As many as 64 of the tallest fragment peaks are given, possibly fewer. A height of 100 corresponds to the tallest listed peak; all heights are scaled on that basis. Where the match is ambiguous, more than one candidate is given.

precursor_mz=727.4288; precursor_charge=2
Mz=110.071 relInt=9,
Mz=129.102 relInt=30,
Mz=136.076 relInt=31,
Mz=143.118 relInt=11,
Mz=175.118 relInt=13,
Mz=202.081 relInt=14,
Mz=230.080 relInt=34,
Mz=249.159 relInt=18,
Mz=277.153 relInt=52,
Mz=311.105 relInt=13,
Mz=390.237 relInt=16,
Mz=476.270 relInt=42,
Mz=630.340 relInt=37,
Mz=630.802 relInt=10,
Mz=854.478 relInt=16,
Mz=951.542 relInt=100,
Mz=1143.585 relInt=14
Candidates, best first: {"LYLLPPAAQGLAAR": 0.90}
Formula: C68H112N18O17; Calculated monoisotopic mass: 1452.8453 Da; Precursor error: -1.5 ppm; Cleavages seen: 5 of 13; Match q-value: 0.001; Taxon: Chlamydomonas reinhardtii; Observed mass: 1452.843 Da
Fragment assignments: 277.153 b2, 476.270 y10²⁺, 136.076 immonium Y, 249.159 a2, 390.237 b3, 854.478 y9, 175.118 y1

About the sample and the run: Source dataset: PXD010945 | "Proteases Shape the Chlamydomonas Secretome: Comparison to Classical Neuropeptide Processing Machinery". This sample is of Chlamydomonas reinhardtii origin. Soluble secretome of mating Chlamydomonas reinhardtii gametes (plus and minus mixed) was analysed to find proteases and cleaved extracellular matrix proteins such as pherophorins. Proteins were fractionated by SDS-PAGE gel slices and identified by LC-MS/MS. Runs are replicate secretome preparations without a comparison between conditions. The sample: material: soluble secretome of mating gametes; extract: SDS-PAGE gel slice, tryptic digest. The peptides result from digestion with trypsin. Spectra were acquired on Orbitrap Fusion.